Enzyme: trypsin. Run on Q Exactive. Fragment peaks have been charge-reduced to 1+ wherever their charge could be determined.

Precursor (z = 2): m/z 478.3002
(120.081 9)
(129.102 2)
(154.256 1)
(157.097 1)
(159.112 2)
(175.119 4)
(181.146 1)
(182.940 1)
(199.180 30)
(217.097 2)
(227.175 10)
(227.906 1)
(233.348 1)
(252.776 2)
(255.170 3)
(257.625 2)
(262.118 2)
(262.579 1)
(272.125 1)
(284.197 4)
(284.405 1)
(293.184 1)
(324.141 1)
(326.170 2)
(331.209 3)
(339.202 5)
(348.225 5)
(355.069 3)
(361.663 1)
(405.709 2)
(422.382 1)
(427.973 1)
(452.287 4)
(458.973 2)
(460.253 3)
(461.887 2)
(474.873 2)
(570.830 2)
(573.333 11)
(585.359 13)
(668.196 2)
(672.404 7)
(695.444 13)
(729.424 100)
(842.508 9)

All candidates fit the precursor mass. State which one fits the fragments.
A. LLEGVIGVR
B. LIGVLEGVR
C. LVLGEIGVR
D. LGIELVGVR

The peptide is LIGVLEGVR (B). A count of matched b and y ions gives 5 for A, 9 for B, 4 for C and 5 for D.

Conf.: 99%
Peak annotations: y7 at 729.424; a2 at 199.180; y5 at 573.333; b2 at 227.175; y8 at 842.508; y6 at 672.404; b3 at 284.197; y1 at 175.119; y4 at 460.253; y3 at 331.209; int GV-28 at 129.102; int GV at 157.097